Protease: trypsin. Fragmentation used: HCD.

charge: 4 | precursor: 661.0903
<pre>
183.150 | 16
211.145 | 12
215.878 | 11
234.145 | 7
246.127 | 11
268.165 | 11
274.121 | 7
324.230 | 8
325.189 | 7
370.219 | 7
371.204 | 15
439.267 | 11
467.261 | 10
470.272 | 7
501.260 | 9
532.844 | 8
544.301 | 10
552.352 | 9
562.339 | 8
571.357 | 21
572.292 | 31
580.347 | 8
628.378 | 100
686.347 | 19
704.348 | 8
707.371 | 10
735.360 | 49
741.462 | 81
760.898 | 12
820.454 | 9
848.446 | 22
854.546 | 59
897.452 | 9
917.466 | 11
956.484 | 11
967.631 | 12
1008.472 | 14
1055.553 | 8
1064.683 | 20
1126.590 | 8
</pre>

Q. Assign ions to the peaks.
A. {"234.145": "y2", "370.219": "b3", "371.204": "y3", "470.272": "y4", "501.260": "b4", "544.301": "a5", "572.292": "b5", "686.347": "y6", "704.348": "y14++", "707.371": "a6", "735.360": "b6", "760.898": "y15++", "820.454": "a7", "848.446": "b7", "897.452": "y17++", "956.484": "y9", "1008.472": "b8", "1055.553": "y10", "1126.590": "y11"}

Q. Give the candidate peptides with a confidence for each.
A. RVNMAYLC(cam)IIGSHAVNGVSEVHSK (very strong)
Probably co-isolated: AGAGPILLGPTVVR/2 at m/z 660.90, with b6 467.261, y5 571.357, b7 580.347, y6 628.378, y7 741.462, y8 854.546, y9 967.631, y10 1064.683